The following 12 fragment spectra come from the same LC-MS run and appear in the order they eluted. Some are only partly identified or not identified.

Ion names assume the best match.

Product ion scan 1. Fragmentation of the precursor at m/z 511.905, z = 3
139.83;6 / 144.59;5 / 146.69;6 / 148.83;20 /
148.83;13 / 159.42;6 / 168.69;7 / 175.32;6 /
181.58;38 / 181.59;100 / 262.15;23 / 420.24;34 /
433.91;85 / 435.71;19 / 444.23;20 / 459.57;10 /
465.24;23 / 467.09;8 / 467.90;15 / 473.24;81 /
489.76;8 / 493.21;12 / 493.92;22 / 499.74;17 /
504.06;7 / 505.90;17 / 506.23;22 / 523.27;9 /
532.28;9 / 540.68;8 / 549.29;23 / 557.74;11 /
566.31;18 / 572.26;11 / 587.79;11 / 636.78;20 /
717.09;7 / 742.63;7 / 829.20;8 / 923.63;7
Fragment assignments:
y2	262.15
y4	506.23
y7++	493.21
y8++	557.74
b1	420.24
b2	549.29
b6++	572.26
b7++	636.78
y7-H3PO4++	444.23
b6-H3PO4++	523.27
b7-H3PO4++	587.79
parent-H2O+++	505.90
Proposed peptide: [TMTpro]-DES[Phospho]RRDESR (70%)

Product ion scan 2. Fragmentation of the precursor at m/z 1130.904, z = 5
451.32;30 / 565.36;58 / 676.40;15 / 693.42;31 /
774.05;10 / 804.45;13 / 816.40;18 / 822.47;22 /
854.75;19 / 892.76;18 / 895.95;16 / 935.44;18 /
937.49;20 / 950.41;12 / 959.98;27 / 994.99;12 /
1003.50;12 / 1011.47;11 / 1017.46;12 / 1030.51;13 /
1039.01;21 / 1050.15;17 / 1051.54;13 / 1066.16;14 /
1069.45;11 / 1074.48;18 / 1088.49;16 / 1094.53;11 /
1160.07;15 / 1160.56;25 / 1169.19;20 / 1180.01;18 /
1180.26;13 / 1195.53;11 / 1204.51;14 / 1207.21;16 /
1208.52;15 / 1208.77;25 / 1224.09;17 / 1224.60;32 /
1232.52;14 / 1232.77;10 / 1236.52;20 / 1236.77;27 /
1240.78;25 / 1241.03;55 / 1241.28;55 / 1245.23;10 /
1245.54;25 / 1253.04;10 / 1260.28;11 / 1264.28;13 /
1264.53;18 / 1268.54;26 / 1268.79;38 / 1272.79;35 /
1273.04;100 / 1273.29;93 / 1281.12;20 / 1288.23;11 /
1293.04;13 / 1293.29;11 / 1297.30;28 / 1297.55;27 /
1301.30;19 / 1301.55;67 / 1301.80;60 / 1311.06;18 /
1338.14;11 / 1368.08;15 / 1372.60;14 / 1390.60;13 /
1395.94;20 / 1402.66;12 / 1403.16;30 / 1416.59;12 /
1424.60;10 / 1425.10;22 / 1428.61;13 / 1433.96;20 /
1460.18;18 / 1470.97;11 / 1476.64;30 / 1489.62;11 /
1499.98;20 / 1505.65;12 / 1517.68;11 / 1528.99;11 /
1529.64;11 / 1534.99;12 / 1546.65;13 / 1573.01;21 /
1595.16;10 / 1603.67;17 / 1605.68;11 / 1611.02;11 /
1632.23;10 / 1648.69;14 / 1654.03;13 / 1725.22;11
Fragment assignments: nothing assigned
Proposed peptide: unidentified

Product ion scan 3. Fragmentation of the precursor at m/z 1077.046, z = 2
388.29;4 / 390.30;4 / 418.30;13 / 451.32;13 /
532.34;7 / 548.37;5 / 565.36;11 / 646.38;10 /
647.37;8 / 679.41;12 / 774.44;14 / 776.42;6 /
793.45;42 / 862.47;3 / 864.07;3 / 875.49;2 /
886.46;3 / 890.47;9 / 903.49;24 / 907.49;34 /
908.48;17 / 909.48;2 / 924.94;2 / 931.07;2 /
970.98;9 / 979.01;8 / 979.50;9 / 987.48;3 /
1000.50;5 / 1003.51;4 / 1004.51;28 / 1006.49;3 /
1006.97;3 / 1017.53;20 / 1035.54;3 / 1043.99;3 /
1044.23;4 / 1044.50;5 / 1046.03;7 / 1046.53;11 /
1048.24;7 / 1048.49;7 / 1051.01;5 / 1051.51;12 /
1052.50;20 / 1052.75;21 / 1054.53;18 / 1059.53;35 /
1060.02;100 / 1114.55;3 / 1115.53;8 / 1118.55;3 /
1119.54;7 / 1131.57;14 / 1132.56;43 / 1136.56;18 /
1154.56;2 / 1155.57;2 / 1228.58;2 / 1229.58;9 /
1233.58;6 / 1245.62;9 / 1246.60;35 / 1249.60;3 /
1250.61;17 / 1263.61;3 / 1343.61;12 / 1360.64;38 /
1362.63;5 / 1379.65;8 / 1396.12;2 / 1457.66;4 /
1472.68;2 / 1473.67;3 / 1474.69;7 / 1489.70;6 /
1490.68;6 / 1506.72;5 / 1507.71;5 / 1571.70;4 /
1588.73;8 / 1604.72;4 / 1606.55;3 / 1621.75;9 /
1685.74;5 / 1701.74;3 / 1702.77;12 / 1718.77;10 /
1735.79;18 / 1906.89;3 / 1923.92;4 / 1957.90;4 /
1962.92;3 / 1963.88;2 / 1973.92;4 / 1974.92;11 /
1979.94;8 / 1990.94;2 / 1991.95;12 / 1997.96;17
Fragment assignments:
y1	451.32
y2	565.36
y3	679.41
y4	793.45
y5	907.49
y10	1506.72
b1	418.30
b2	532.34
b3	646.38
b4	774.44
b5	903.49
b6	1017.53
b7	1131.57
b8	1245.62
y4-NH3	776.42
y5-NH3	890.47
y6-NH3	1004.51
y7-NH3	1118.55
y9-H2O	1360.64
y10-NH3	1489.70
b5-NH3	886.46
b6-NH3	1000.50
b7-NH3	1114.55
b8-NH3	1228.58
a1	390.30
a5	875.49
Proposed peptide: [TMTpro]-INNQENNNNNNNK[TMTpro] via the M+1 peak (90%)

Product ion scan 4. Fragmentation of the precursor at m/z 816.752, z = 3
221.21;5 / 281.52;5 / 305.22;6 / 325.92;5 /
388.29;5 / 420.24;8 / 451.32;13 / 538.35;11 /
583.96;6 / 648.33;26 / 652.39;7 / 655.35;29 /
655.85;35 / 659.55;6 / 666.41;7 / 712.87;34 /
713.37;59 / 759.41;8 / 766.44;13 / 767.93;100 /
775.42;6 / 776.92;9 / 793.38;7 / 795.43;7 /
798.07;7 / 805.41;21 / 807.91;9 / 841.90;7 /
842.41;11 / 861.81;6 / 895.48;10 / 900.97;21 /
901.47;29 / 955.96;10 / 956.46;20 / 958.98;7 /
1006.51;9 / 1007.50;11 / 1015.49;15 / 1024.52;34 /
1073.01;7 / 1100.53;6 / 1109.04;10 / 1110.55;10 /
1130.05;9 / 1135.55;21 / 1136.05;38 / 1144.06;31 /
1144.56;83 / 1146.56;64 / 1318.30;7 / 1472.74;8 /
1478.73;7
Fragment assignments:
y1	451.32
y2	538.35
y3	652.39
y4	766.44
y5	895.48
y6	1024.52
y10++	900.97
y12++	1015.49
b3	648.33
b6++	655.35
b7++	712.87
b11++	955.96
y6-H2O	1006.51
y6-NH3	1007.50
cleaved tag	305.22
b6++ M+1	655.85
b7++ M+1	713.37
y10++ M+1	901.47
b11++ M+1	956.46
Proposed peptide: [TMTpro]-NNDK[TMTpro]NDDEENNSK[TMTpro] (99%)

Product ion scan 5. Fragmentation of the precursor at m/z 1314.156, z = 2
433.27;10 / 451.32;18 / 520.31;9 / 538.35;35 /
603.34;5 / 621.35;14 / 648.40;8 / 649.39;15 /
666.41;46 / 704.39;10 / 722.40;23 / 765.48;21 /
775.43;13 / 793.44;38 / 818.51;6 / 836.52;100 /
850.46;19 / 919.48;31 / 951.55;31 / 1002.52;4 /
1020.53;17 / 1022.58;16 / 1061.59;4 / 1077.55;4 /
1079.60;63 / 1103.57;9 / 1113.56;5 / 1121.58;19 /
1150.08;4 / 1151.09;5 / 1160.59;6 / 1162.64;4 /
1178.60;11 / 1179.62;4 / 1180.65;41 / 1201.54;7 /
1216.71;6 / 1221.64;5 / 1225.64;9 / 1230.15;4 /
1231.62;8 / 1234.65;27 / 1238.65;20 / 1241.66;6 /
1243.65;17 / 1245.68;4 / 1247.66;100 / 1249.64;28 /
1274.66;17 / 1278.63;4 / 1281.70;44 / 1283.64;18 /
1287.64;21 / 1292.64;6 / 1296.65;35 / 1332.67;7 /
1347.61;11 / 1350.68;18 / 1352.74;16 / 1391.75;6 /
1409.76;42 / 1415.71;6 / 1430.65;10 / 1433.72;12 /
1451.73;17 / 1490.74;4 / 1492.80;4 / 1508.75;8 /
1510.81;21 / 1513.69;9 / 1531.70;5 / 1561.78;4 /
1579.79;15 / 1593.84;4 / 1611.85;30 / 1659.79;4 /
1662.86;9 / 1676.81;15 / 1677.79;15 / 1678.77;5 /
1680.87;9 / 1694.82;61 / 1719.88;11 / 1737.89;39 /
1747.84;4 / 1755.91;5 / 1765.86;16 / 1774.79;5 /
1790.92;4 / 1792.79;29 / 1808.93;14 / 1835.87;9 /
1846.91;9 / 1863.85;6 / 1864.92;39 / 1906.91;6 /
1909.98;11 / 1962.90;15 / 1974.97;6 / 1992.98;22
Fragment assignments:
y1	451.32
y2	538.35
y3	666.41
y4	765.48
y5	836.52
b2	433.27
b3	520.31
b4	621.35
b5	722.40
b6	793.44
b7	850.46
b12	1347.61
y3-H2O	648.40
y3-NH3	649.39
y5-H2O	818.51
y8-NH3	1061.59
y9-NH3	1162.64
y12-NH3	1391.75
y13-NH3	1492.80
y14-NH3	1593.84
b4-H2O	603.34
b5-H2O	704.39
b6-H2O	775.43
b8-H3PO4	919.48
b9-H3PO4	1020.53
b10-H3PO4	1121.58
b10-H2O	1201.54
b11-H3PO4	1178.60
b12-H3PO4	1249.64
b13-H3PO4	1350.68
b13-H2O	1430.65
b14-H3PO4	1451.73
b14-H2O	1531.70
b15-H3PO4	1508.75
b16-H3PO4	1579.79
b17-NH3	1774.79
Proposed peptide: [TMTpro]-GASTTAGS[Phospho]TTGATTGANAVQSK[TMTpro] (80%) / [TMTpro]-GASTTAGST[Phospho]TGATTGANAVQSK[TMTpro] (5%)

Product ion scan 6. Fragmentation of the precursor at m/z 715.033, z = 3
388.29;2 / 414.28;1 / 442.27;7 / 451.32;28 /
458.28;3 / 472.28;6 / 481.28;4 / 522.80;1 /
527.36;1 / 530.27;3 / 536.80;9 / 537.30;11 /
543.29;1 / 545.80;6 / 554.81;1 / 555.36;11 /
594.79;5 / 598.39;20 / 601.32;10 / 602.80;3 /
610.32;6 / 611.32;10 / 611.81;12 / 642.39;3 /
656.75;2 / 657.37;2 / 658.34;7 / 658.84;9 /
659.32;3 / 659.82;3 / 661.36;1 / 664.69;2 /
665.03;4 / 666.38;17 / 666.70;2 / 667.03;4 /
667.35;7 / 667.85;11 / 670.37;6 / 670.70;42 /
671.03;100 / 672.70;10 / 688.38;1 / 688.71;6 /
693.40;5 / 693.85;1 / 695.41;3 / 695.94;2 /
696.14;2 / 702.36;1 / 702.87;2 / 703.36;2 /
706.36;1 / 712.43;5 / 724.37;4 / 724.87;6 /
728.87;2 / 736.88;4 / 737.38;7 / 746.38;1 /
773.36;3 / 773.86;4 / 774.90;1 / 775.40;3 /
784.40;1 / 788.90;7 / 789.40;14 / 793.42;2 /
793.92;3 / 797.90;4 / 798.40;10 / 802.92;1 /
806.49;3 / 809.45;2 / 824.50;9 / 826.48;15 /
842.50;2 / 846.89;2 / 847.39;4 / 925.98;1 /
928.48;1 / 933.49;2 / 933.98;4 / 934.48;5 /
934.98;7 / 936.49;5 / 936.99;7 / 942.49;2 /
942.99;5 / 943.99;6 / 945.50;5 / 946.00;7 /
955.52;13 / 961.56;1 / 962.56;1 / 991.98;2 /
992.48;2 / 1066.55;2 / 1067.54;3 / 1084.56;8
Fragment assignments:
y1	451.32
y2	598.39
y3	712.43
y4	826.48
y5	955.52
y6	1084.56
y7++	611.32
y8++	667.85
b1	442.27
b2	555.36
b3	642.39
b6++	530.27
b7++	594.79
b8++	659.32
b10++	773.36
b11++	846.89
y3-NH3	695.41
y4-NH3	809.45
y6-H2O	1066.55
y6-NH3	1067.54
y7-NH3++	602.80
y9-H3PO4++	702.36
b5-H3PO4	824.50
b6-H3PO4	961.56
b6-H3PO4++	481.28
b7-H3PO4++	545.80
b8-H3PO4++	610.32
b9-H3PO4++	667.35
b10-H3PO4++	724.37
b11-H3PO4++	797.90
a1	414.28
a2	527.36
y7++ M+1	611.81
b8++ M+1	659.82
y9-H3PO4++ M+1	702.87
b10-H3PO4++ M+1	724.87
b10++ M+1	773.86
b6-H3PO4 M+1	962.56
Proposed peptide: [TMTpro]-HISS[Phospho]IHEENNFK[TMTpro] (95%)

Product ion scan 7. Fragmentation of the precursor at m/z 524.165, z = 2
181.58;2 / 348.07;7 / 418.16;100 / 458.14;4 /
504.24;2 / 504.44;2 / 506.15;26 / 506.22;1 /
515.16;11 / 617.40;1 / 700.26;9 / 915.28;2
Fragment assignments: nothing assigned
Proposed peptide: no reliable match

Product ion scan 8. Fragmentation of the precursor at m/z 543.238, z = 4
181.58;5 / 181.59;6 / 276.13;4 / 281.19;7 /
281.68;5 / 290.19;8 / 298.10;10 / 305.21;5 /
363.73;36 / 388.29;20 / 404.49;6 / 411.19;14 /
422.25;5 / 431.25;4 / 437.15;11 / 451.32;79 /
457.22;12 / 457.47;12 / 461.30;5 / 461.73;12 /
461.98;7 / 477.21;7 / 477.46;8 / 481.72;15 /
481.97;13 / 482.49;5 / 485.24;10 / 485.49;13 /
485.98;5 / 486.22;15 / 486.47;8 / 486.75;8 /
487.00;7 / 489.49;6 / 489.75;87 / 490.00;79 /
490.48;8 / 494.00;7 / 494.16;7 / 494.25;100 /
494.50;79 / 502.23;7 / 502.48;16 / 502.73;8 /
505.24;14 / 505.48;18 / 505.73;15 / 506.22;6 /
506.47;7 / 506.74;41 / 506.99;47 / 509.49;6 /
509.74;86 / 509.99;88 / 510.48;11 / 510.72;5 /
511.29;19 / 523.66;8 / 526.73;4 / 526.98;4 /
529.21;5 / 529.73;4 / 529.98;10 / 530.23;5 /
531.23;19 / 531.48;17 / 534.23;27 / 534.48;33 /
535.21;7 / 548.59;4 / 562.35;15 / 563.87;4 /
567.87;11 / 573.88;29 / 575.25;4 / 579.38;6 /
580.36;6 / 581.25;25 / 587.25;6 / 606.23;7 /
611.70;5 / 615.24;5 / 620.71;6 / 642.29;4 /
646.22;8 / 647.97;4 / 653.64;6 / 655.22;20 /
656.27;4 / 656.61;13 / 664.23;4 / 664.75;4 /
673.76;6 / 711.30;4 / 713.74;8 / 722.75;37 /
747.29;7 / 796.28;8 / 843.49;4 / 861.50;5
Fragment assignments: nothing assigned
Proposed peptide: no peptide assigned

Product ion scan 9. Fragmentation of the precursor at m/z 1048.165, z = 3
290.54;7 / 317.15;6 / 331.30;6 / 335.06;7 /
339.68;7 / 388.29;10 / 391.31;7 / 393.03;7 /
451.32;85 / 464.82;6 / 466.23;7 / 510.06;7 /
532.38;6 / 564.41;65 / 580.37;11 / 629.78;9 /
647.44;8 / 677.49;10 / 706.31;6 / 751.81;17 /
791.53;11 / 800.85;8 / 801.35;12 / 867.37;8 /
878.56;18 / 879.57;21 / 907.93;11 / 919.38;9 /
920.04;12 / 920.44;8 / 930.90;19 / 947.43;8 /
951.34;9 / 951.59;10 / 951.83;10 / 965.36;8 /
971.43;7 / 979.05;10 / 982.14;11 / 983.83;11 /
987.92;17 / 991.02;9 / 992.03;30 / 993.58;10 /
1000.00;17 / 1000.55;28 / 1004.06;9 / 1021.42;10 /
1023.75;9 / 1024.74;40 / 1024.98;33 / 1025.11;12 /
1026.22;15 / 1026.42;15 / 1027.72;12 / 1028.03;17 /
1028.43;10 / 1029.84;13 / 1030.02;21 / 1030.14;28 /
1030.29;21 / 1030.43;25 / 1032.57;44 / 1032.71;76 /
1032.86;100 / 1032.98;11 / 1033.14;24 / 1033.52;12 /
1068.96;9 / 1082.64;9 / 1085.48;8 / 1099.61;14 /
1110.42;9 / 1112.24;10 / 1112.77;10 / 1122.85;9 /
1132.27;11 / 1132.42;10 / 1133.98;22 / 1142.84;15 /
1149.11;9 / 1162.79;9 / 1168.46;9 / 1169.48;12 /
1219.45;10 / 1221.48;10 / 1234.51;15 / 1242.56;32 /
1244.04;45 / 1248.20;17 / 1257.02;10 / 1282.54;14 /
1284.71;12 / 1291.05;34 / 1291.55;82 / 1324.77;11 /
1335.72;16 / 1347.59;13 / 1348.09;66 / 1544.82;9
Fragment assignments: nothing assigned
Proposed peptide: no reliable match

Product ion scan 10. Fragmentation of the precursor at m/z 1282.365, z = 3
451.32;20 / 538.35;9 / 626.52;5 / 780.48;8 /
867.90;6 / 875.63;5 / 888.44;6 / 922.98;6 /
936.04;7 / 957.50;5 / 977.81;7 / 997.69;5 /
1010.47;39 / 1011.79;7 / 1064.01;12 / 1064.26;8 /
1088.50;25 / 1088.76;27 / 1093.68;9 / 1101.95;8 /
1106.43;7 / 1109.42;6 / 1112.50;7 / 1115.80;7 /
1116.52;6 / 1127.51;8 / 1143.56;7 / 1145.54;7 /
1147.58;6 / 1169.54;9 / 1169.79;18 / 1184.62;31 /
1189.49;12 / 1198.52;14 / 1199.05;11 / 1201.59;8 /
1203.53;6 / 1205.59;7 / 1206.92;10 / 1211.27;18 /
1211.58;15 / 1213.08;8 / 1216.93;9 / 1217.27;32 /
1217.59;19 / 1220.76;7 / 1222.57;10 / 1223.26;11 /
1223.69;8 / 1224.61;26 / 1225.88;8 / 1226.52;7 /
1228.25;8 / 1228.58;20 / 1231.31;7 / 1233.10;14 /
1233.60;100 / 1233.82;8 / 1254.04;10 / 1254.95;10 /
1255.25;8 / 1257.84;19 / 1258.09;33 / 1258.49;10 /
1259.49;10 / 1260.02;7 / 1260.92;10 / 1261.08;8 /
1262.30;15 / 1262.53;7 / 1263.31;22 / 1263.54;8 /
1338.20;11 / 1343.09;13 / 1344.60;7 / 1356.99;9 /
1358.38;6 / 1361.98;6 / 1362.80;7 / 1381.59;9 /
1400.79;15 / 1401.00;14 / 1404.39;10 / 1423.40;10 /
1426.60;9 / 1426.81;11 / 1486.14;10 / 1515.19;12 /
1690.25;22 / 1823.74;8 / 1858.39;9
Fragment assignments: nothing assigned
Proposed peptide: no peptide assigned

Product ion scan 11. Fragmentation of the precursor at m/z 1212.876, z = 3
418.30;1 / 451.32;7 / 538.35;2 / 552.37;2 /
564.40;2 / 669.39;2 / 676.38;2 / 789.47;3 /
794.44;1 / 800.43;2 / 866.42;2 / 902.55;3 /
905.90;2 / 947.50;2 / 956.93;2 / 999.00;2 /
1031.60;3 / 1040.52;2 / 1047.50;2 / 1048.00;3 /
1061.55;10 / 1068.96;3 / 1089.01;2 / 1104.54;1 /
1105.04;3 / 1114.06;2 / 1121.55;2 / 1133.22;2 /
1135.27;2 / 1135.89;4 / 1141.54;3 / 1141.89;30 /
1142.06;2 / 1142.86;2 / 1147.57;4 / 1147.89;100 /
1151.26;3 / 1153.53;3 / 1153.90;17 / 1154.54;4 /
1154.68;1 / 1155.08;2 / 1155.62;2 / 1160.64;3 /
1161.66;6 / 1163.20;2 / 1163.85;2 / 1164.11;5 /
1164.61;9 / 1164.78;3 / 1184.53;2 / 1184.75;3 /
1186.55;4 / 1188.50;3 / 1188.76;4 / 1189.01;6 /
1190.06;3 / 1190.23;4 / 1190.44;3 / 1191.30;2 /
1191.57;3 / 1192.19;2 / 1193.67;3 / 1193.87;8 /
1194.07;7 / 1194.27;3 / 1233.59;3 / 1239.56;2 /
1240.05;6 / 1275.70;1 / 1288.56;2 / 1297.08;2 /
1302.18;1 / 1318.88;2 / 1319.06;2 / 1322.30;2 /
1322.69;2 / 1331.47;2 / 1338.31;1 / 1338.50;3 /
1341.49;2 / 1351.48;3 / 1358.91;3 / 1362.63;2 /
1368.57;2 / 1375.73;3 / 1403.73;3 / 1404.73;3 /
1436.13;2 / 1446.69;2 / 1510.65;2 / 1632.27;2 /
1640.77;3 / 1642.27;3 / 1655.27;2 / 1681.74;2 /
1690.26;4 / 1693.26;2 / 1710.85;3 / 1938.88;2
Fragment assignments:
y1	451.32
y2	538.35
y3	669.39
y4	800.43
y5	947.50
y6	1061.55
y8	1233.59
y9	1362.63
b1	418.30
b3	676.38
b4	789.47
b5	902.55
b6	1031.60
b7	1160.64
b9	1403.73
b14++	1047.50
b18++	1288.56
y11-H2O	1681.74
y12-H2O++	905.90
y19-H3PO4++	1319.06
b12-H3PO4	1710.85
b15-H3PO4++	1089.01
b16-H3PO4++	1153.53
b18-H3PO4++	1239.56
a9	1375.73
b14++ M+1	1048.00
b9 M+1	1404.73
Proposed peptide: [TMTpro]-LEEIIEENES[Phospho]HTERT[Phospho]EGDNFMMSK[TMTpro] (55%) / [TMTpro]-LEEIIEENESHT[Phospho]ERT[Phospho]EGDNFMMSK[TMTpro] (30%) / [TMTpro]-LEEIIEENES[Phospho]HT[Phospho]ERTEGDNFMMSK[TMTpro] (10%)

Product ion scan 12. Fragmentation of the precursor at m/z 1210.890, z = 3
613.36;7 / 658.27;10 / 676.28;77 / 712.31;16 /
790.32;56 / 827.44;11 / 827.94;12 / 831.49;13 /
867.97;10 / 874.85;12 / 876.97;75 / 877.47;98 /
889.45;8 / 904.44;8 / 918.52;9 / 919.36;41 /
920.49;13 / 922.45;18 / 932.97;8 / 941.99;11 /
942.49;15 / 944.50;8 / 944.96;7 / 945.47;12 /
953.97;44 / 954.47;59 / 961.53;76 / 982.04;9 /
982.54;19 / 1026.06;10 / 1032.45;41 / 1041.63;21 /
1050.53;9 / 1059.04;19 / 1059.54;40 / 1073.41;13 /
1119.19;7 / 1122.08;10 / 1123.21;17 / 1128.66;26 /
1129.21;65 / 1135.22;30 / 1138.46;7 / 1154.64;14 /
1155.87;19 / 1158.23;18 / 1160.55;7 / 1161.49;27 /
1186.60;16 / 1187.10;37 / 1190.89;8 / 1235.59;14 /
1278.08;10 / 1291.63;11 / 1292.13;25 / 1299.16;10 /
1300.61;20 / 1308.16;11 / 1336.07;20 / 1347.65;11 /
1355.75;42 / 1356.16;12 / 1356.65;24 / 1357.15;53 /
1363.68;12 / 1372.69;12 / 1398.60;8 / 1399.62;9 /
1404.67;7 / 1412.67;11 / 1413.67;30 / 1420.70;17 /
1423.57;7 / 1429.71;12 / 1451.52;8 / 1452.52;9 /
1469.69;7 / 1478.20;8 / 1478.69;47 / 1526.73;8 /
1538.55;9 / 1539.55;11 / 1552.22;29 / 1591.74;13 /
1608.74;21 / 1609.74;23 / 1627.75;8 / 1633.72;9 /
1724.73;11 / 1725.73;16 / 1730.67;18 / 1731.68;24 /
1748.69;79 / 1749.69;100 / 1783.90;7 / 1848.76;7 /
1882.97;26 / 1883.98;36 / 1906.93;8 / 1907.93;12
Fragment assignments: nothing assigned
Proposed peptide: not identified

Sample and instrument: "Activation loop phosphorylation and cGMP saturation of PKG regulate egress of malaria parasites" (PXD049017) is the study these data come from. Species sampled: Plasmodium falciparum 3D7. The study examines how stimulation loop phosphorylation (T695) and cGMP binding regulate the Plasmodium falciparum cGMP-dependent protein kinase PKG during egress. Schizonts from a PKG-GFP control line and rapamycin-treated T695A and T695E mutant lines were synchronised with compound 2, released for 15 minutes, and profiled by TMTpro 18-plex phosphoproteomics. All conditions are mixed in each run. The sample: strain: 3D7; material: schizonts; treatment: compound 2 for 2 h then washout for 15 min; extract: phosphopeptides (SMOAC TiO2 and Fe-NTA), high pH reversed-phase fraction; tmt mix: PKG-GFP control, pkg T695A and pkg T695E lines (rapamycin treated), 3 biological x 2 technical replicates; fraction: 4. For digestion, trypsin was used. Acquisition details: instrument Orbitrap Eclipse, fragmentation CID.